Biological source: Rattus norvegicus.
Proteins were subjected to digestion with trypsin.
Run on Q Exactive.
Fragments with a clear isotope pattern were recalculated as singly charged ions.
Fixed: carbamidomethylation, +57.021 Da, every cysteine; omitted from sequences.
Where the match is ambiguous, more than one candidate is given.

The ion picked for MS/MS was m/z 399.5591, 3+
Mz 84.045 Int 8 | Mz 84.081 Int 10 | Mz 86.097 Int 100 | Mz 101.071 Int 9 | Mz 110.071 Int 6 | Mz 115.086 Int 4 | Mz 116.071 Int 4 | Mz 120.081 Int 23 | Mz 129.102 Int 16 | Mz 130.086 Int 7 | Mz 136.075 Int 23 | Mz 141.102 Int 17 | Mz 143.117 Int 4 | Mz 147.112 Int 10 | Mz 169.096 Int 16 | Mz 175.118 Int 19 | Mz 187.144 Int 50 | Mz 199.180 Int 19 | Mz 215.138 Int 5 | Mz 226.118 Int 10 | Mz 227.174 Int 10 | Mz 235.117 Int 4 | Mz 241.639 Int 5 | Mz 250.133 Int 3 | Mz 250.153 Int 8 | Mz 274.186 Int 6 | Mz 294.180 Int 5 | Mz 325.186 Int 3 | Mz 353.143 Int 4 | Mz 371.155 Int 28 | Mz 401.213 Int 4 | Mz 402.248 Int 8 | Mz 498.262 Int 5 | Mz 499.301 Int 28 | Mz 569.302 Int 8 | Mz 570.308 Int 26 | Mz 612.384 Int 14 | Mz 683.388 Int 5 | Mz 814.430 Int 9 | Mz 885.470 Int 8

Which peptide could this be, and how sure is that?
TIPASDLPQVR (very high, 99%)

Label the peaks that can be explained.
y1 +R = 175.118, y2 +V = 274.186, y3 +Q = 402.248, y4 +P = 499.301, y4++ = 250.153, y5 +L = 612.384, y7 +SD = 814.430, y8 +A = 885.470, b2 +TI = 215.138, y4-NH3++ = 241.639, b3-H2O = 294.180, a2 = 187.144, PA-CO internal = 141.102, PA internal = 169.096, PQ internal = 226.118, PQV internal = 325.186, PASD internal = 371.155, Q-NH3 immonium = 84.045, L/I immonium = 86.097, Q immonium = 101.071